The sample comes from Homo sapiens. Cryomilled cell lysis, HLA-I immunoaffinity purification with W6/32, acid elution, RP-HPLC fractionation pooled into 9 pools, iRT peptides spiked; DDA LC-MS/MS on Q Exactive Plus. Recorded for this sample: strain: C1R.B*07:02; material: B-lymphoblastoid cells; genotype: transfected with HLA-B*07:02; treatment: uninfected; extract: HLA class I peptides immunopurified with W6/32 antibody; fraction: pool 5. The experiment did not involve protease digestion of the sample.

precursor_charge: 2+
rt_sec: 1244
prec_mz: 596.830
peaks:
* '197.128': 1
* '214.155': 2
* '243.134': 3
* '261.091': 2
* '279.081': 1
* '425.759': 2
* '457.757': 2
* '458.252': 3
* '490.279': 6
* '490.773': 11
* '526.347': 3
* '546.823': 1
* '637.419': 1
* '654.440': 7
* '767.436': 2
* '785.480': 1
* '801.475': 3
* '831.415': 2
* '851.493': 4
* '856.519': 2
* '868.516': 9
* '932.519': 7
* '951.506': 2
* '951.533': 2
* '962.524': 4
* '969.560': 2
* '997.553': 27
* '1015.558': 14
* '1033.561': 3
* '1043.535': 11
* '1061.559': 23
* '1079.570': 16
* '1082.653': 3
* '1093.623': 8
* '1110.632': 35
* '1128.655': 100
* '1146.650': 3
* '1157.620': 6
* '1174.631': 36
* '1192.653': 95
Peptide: QIRKKM[Oxidation]MEI 65%; or QIRKKMM[Oxidation]EI 20%
Positional isomers that this scan does not fully resolve.
Protein match: Small ribosomal subunit protein eS1 (RPS3A, P61247)
Protein positions: 163-171
Observed mass: 1191.645 Da
Fragment assignments (top candidate):
214.155,a2+
243.134,y2-H2O+
457.757,b7-H2O++
458.252,b7-NH3++
526.347,b4+
637.419,b5-NH3+
654.440,b5+
801.475,b6+
868.516,b7-CH4SO+
932.519,b7+
951.506,y7+
1033.561,a8+
1061.559,b8+
1192.653,precursor+